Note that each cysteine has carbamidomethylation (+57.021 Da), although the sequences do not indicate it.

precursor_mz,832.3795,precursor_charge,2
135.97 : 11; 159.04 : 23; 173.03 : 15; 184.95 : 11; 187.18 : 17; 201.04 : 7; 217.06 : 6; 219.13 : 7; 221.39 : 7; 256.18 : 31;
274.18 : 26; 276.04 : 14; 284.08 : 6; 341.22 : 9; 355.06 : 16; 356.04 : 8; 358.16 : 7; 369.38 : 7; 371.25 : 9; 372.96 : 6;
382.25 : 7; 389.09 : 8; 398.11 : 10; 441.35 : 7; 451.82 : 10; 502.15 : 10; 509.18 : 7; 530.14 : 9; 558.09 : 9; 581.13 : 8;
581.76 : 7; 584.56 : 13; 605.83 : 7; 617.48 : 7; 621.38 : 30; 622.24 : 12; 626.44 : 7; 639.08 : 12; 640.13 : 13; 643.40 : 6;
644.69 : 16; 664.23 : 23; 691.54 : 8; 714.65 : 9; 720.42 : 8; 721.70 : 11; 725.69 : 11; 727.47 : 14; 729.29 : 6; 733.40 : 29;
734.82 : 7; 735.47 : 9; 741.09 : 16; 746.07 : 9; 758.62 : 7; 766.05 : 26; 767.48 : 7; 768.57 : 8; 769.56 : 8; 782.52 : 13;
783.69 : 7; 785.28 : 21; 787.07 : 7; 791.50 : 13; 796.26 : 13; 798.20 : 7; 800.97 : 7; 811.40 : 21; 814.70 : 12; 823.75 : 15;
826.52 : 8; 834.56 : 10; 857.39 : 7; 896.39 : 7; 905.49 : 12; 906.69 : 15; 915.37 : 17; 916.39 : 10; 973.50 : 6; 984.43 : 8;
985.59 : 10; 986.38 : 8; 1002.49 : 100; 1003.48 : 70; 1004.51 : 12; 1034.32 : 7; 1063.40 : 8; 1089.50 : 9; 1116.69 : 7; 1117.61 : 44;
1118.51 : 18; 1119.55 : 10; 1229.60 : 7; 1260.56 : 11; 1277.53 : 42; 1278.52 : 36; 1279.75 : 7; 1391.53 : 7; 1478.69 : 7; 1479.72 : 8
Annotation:
187.18	b2
256.18	b3-H2O
274.18	b3
276.04	y2
369.38	b4-H2O
621.38	y5
622.24	y5 isotope
720.42	y6
791.50	y7
905.49	y8
984.43	y9-H2O
1002.49	y9
1003.48	y9 isotope
1117.61	y10
1118.51	y10 isotope
1260.56	y11-NH3
1277.53	y11
1278.52	y11 isotope
Sequence: SVSICDPNAVEESEK
Confidence: very high, 99%
Next best: none in contention
Elemental formula: C67H110N18O29S
Calculated monoisotopic mass: 1662.7407 Da
Precursor mass error: +2.3 ppm
Explained intensity: 37%
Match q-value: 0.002
Observed mass: 1662.744 Da
Order taken from the database: S1-V2, E11-S13, E14-K15

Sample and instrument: The origin of the sample is Arabidopsis thaliana. The sample: treatment: CLE45 peptide; material: roots; dose: 20 nM; time: 3 h treatment; extract: anti-GFP immunoprecipitate, gel lane 15-250 kDa. Protease: trypsin. Analysis was carried out on Orbitrap Fusion. Low-resolution MS/MS; allow 0.5 m/z on fragment masses.